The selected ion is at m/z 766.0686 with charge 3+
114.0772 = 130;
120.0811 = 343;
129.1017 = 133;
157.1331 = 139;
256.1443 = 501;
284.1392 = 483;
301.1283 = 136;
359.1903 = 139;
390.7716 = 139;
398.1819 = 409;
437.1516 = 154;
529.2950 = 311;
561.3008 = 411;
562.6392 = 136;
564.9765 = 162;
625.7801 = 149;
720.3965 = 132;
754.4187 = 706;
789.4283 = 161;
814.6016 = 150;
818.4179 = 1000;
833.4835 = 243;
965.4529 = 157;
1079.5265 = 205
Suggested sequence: QPVGPVAAITPWNFPNAM(ox)ITR
Estimated confidence: tentative
Assignments:
  120.0811 imm F
  398.1819 internal PWN
  561.3008 b6-17
  720.3965 b8
  754.4187 y7-64
  818.4179 y7
  833.4835 b9
  1079.5265 y9

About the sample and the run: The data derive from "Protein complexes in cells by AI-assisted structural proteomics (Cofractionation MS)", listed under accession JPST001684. Species of origin: Bacillus subtilis subsp. subtilis str. 168. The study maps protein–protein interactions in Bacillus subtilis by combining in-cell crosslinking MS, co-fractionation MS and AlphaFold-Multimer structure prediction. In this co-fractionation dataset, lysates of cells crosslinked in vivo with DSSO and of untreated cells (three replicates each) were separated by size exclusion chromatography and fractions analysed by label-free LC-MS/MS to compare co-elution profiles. Digestion was done with trypsin. What were the spectra measured on? Q Exactive.